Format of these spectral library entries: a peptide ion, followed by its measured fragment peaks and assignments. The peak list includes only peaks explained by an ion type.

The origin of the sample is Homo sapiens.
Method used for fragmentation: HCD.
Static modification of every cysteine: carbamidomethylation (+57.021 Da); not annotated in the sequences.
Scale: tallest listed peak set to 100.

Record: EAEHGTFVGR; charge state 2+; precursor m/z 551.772
BEGIN PEAKS
mz:110.072 ab:30 [imm. H]
mz:120.082 ab:6 [imm. F]
mz:158.093 ab:4 [y1-17]
mz:173.093 ab:9 [a2]
mz:175.120 ab:10 [y1]
mz:183.077 ab:6 [b2-18]
mz:195.089 ab:5 [internal HG]
mz:201.088 ab:8 [b2]
mz:215.115 ab:4 [y2-17]
mz:232.142 ab:11 [y2]
mz:249.100 ab:5 [internal EH-18]
mz:267.110 ab:7 [internal EH]
mz:312.119 ab:1 [b3-18]
mz:331.211 ab:7 [y3]
mz:338.147 ab:3 [internal AEH]
mz:378.203 ab:11 [y7-18(2+)]
mz:387.209 ab:63 [y7(2+)]
mz:439.195 ab:7 [a4]
mz:442.725 ab:10 [y8-18(2+)]
mz:449.180 ab:14 [b4-18]
mz:451.732 ab:9 [y8(2+)]
mz:467.191 ab:5 [b4]
mz:478.282 ab:13 [y4]
mz:487.250 ab:11 [y9(2+)]
mz:506.201 ab:6 [b5-18]
mz:524.213 ab:3 [b5]
mz:542.766 ab:83 [parent-18(2+)]
mz:561.322 ab:1 [y5-18]
mz:579.328 ab:19 [y5]
mz:607.252 ab:4 [b6-18]
mz:618.335 ab:5 [y6-18]
mz:625.256 ab:1 [b6]
mz:636.350 ab:100 [y6]
mz:754.319 ab:3 [b7-18]
mz:772.327 ab:1 [b7]
mz:773.410 ab:27 [y7]
mz:853.384 ab:1 [b8-18]
mz:871.397 ab:1 [b8]
mz:902.455 ab:8 [y8]
END PEAKS
Reliability: confident

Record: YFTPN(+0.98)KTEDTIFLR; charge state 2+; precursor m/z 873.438
BEGIN PEAKS
mz:120.081 ab:19 [imm. F]
mz:136.076 ab:31 [imm. Y]
mz:175.119 ab:18 [y1]
mz:185.091 ab:5 [internal PN(+0.98)-28]
mz:213.087 ab:7 [internal PN(+0.98)]
mz:244.128 ab:6 [internal N(+0.98)K]
mz:249.122 ab:4 [internal FT]
mz:283.144 ab:49 [a2]
mz:311.138 ab:50 [b2]
mz:341.181 ab:17 [internal PN(+0.98)K]
mz:412.184 ab:13 [b3]
mz:435.271 ab:7 [y3]
mz:442.227 ab:8 [internal TPN(+0.98)K]
mz:561.809 ab:15 [y9(2+)]
mz:619.325 ab:10 [y10(2+)]
mz:649.402 ab:27 [y5]
mz:658.845 ab:9 [y11-18(2+)]
mz:667.850 ab:76 [y11(2+)]
mz:686.299 ab:5 [internal PN(+0.98)KTED]
mz:709.368 ab:15 [y12-18(2+)]
mz:718.374 ab:50 [y12(2+)]
mz:764.427 ab:12 [y6]
mz:864.434 ab:22 [parent-18(2+)]
mz:893.471 ab:21 [y7]
mz:976.503 ab:6 [y8-18]
mz:994.519 ab:57 [y8]
mz:1122.612 ab:27 [y9]
mz:1237.641 ab:16 [y10]
mz:1317.676 ab:4 [y11-17]
mz:1334.694 ab:100 [y11]
mz:1435.741 ab:17 [y12]
END PEAKS
Reliability: confident

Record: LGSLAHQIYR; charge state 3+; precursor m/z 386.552
BEGIN PEAKS
mz:86.097 ab:100 [imm. L/I]
mz:110.072 ab:12 [imm. H]
mz:136.075 ab:1 [imm. Y]
mz:143.118 ab:5 [a2]
mz:145.060 ab:1 [internal GS]
mz:171.113 ab:6 [b2]
mz:173.128 ab:6 [internal SL-28]
mz:175.119 ab:10 [y1]
mz:201.123 ab:4 [internal SL]
mz:209.104 ab:6 [internal AH]
mz:240.134 ab:10 [b3-18]
mz:258.145 ab:5 [b3]
mz:266.125 ab:1 [internal HQ]
mz:338.180 ab:4 [y2]
mz:358.695 ab:20 [y5(2+)]
mz:394.213 ab:11 [y6(2+)]
mz:450.757 ab:5 [y7(2+)]
mz:451.264 ab:9 [y3]
mz:494.270 ab:6 [y8(2+)]
mz:513.780 ab:7 [y9-18(2+)]
mz:522.783 ab:19 [y9(2+)]
mz:562.297 ab:2 [y4-17]
mz:579.324 ab:17 [b6]
mz:716.382 ab:16 [y5]
mz:787.421 ab:14 [y6]
END PEAKS
Reliability: confident